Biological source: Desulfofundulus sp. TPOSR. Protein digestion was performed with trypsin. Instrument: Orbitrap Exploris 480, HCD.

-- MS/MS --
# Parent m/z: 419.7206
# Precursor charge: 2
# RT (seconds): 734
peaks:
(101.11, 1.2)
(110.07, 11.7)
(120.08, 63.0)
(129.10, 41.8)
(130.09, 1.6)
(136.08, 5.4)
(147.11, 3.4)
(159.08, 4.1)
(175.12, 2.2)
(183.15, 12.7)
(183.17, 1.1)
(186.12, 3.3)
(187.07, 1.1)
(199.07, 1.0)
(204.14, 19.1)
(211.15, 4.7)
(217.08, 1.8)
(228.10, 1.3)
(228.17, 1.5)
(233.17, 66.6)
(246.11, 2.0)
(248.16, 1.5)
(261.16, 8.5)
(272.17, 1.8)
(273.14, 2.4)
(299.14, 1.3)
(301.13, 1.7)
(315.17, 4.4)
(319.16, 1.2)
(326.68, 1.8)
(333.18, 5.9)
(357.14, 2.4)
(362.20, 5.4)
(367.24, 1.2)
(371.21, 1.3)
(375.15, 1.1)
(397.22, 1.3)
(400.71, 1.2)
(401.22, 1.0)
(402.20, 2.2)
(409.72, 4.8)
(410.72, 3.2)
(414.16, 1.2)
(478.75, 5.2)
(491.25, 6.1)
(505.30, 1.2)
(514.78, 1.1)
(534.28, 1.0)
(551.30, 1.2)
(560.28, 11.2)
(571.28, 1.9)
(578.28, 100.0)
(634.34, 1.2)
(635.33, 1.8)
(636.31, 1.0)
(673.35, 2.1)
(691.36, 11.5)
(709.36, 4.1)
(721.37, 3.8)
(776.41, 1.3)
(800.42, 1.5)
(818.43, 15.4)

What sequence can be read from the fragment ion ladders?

Since the precursor at m/z 419.7206 has charge 2+, its neutral mass is 837.427 Da.

y series, C-terminal end first, starting from the mass of water plus a proton (19.018):
y1 147.11: +128.09 = K
y2 204.14: +57.03 = G
y3 333.18: +129.04 = E
y5 491.25: +158.07 = a gap that may be A + S, or G + T (this step gives no order)
y6 578.28: +87.03 = S
y7 691.36: +113.08 = L/I
Step from the final y ion to the whole peptide (MH+): 147.07 = F

From these steps alone: FLS[gap 158.07]EGK. L = Leu or Ile.

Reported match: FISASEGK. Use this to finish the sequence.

158.07 = AS (calculated 158.069)
Calculated mass 837.423 Da; observed 837.427 Da.

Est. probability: 99%
What each peak is: 578.28 (y6), 233.17 (a2), 120.08 (imm F), 129.10 (y1-H2O), 204.14 (y2), 691.36 (y7), 261.16 (b2), 491.25 (y5), 333.18 (y3), 315.17 (y3-H2O), 159.08 (internal-SA), 147.11 (y1), 186.12 (y2-H2O), 410.72 (precursor-H2O 2+), 402.20 (y4-H2O), 673.35 (y7-H2O), 246.11 (internal-SAS), 217.08 (internal-SE), 130.09 (y1-NH3), 228.10 (internal-SAS-H2O), 101.11 (imm K), 187.07 (internal-EG), 375.15 (internal-SASE), 401.22 (b4-H2O), 199.07 (internal-SE-H2O)